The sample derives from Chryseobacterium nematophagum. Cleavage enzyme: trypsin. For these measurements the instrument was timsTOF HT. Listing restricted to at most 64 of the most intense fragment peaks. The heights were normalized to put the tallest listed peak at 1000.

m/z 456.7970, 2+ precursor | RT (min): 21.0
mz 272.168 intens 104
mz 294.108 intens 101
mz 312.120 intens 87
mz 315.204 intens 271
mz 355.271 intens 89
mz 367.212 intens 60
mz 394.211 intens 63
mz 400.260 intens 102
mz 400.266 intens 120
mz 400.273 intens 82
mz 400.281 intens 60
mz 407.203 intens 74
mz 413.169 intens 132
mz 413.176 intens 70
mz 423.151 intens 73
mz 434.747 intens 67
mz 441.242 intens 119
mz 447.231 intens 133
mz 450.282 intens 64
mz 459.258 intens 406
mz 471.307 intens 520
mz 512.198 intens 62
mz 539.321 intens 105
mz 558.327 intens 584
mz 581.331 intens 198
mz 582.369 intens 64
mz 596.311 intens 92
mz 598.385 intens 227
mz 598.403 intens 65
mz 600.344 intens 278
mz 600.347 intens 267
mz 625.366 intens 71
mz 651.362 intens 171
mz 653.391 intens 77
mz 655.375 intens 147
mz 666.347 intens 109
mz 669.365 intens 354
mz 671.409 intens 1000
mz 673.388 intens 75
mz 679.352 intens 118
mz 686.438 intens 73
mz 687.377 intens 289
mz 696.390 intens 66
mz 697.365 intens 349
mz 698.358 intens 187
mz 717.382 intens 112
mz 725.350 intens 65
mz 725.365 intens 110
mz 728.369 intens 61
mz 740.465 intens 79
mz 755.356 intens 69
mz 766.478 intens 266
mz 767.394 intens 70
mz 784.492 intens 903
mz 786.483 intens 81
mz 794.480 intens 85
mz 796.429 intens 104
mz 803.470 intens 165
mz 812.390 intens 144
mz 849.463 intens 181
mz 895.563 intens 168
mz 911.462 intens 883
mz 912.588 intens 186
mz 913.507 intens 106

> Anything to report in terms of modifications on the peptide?
No, nothing to report.

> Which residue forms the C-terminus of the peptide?
Lysine (K)

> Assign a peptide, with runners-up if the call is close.
KLIVGSPAK (99%)

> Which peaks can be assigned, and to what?
| m/z | ion |
|---|---|
| 315.204 | y3 |
| 355.271 | b3 |
| 441.242 | y5-H2O |
| 459.258 | y5 |
| 558.327 | y6 |
| 598.385 | b6 |
| 653.391 | y7-H2O |
| 671.409 | y7 |
| 766.478 | b8 |
| 784.492 | y8 |
| 912.588 | prec |

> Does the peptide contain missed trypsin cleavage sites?
After K1; 1 in total.

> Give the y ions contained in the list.
y3, y5, y6, y7 and y8.